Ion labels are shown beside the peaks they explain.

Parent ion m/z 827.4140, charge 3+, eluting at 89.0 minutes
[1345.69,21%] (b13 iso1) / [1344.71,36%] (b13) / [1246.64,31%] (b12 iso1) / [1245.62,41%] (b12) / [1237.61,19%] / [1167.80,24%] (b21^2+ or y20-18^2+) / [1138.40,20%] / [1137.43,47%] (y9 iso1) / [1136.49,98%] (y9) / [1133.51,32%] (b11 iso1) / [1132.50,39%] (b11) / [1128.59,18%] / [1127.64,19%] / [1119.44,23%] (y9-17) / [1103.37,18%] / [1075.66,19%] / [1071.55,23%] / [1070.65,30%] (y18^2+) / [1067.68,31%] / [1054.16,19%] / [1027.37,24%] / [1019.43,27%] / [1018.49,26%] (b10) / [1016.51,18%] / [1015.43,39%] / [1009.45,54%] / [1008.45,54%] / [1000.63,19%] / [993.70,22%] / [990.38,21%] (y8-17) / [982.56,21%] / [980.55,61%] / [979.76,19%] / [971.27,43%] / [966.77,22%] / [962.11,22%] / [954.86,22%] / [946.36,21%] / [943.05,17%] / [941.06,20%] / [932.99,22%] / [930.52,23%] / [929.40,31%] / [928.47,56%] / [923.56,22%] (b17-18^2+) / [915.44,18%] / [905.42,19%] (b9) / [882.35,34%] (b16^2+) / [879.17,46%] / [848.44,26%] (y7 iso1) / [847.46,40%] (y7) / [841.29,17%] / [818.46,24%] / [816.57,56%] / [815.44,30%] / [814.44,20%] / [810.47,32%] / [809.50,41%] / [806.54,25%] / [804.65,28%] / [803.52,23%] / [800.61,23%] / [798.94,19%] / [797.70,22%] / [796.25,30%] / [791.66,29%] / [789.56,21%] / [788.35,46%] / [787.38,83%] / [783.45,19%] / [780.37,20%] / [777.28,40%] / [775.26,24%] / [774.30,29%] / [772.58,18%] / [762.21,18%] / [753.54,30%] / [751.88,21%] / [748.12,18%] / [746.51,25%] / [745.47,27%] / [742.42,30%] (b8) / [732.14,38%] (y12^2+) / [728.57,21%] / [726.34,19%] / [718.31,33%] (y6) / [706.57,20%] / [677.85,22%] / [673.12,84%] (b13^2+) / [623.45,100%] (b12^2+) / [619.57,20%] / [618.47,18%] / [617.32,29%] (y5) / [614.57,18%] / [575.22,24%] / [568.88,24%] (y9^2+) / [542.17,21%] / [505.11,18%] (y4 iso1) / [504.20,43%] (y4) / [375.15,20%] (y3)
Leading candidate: AGVLSQADYLNLVQ[+0.9840]C[+57.0215]ETLEDLK
Confidence in the match: 0.50
Alternative assignments: nothing close

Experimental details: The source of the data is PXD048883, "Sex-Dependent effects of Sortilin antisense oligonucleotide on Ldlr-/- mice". Organism: Mus musculus. The study tests whether silencing sortilin with an antisense oligonucleotide reduces atherosclerosis and vascular calcification, and whether the effect depends on sex. Male and female Ldlr-deficient mice on a high-fat diet received a control antisense oligonucleotide or the sortilin one for 15 weeks (n=5 per group). Aortic arches were analysed by label-free proteomics. Recorded for this sample: material: aortic arch; genotype: Ldlr knockout; medium: high-fat diet; time: 15 weeks of treatment; treatment: control antisense oligonucleotide (ASO-CT). Protease for the digest: trypsin. MS/MS on Orbitrap Fusion Lumos, fragmentation by CID. MS2 resolution: low (0.5 m/z tolerance).